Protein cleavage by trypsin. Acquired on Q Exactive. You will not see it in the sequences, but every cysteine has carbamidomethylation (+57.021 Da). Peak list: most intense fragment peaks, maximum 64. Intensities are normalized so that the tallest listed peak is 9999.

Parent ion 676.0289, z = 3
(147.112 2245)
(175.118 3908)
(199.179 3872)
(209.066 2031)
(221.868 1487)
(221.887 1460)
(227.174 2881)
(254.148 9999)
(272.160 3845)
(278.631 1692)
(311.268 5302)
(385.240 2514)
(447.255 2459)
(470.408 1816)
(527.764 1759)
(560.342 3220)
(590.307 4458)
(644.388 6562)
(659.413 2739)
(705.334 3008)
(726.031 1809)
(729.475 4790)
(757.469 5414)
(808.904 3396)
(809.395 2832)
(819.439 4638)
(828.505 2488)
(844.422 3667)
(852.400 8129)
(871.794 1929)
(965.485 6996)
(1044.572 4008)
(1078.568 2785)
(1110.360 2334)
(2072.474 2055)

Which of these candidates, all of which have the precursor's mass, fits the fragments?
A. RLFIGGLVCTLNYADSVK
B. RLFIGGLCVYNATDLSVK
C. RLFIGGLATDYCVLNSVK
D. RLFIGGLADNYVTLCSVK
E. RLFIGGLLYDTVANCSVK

RLFIGGLATDYCVLNSVK (C). b and y ions matched: 3 for A, 3 for B, 9 for C, 4 for D and 3 for E.

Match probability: 0.99
Identified fragments: 965.485 (y8-NH3) | 644.388 (b6) | 757.469 (b7) | 729.475 (a7) | 819.439 (y7) | 1044.572 (b10) | 272.160 (y5-NH3²⁺) | 560.342 (y5) | 659.413 (y6) | 828.505 (b8) | 447.255 (y4) | 147.112 (y1)